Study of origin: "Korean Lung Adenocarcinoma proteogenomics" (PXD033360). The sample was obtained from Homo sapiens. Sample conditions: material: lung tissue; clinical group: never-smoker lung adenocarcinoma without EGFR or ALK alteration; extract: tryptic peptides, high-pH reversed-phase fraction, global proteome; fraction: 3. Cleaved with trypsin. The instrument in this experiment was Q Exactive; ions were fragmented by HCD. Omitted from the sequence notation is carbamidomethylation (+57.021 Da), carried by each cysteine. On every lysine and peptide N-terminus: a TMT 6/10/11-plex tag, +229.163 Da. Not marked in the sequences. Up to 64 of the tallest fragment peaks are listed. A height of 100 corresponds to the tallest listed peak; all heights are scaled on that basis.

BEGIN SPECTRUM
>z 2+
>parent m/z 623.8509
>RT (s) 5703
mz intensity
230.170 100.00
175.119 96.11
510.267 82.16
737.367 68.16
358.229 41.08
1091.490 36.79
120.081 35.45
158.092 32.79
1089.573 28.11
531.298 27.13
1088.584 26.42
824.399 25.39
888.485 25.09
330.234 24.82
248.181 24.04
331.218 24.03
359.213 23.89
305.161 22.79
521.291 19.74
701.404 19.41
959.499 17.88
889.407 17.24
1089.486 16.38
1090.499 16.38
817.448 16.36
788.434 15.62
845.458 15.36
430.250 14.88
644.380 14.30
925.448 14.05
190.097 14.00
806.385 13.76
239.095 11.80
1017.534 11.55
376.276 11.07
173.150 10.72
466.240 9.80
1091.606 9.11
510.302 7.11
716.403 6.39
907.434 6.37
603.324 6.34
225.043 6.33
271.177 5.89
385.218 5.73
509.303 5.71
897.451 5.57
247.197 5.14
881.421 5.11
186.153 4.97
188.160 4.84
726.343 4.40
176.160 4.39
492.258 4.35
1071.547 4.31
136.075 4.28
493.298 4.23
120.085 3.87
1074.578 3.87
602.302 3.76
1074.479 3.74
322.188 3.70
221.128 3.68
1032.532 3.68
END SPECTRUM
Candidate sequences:
* EATLGSGNLR: 99%
Mods: only the fixed ones
Mass error: -0.6 ppm
Bonds covered: 9 of 9
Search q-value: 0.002
Precursor neutral mass: 1245.687 Da
Peptide ends: one end was not made by the enzyme
Fragment assignments:
175.119,y(1)
603.324,y(6)
716.403,y(7)
817.448,y(8)
888.485,y(9)
359.213,b(1)
430.250,b(2)
531.298,b(3)
644.380,b(4)
701.404,b(5)
788.434,b(6)
845.458,b(7)
959.499,b(8)
158.092,y(1)-NH3
271.177,y(2)-NH3
385.218,y(3)-NH3
331.218,a(1)
230.170,tag ion